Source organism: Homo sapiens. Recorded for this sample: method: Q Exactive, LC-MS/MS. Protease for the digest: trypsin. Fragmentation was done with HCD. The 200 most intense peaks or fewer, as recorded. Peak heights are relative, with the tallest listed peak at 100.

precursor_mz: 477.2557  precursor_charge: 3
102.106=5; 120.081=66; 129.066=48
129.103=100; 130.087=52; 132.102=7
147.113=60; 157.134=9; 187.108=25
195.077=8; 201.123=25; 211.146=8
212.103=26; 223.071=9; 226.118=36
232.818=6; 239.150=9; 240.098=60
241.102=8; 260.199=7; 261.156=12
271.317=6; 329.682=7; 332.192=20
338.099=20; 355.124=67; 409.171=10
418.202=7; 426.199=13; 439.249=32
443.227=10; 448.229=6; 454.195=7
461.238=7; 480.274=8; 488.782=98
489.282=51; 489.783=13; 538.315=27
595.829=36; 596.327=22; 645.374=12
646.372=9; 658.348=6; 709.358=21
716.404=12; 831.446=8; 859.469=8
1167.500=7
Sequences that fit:
1) [Gln->pyro-Glu]-QQDVVRFLEANK [99%]
PTMs: cyclisation to pyroglutamate on the N-terminus
Share of listed intensity explained: 74%
Cleavages seen: 9 of 11
Source protein: SH3 domain-binding glutamic acid-rich-like protein 2 (SH3BGRL2, Q9UJC5)
Location: 20-31
Matched peaks: y1-H2O = 129.103, y8²⁺ = 488.782, b3 = 355.124, imm(F) = 120.081, y1 = 147.113, b2 = 240.098, y1-NH3 = 130.087, y8²⁺ isotope = 489.282, y10²⁺ = 595.829, y7²⁺ = 439.249, y9²⁺ = 538.315, a2 = 212.103, y10²⁺ isotope = 596.327, b6 = 709.358, y3 = 332.192, b3-NH3 = 338.099, a4 = 426.199, y8²⁺ 2nd isotope = 489.783, y2 = 261.156, y4-H2O = 443.227, b2-NH3 = 223.071, y8-NH3²⁺ = 480.274, b2 isotope = 241.102, b4 = 454.195, y4 = 461.238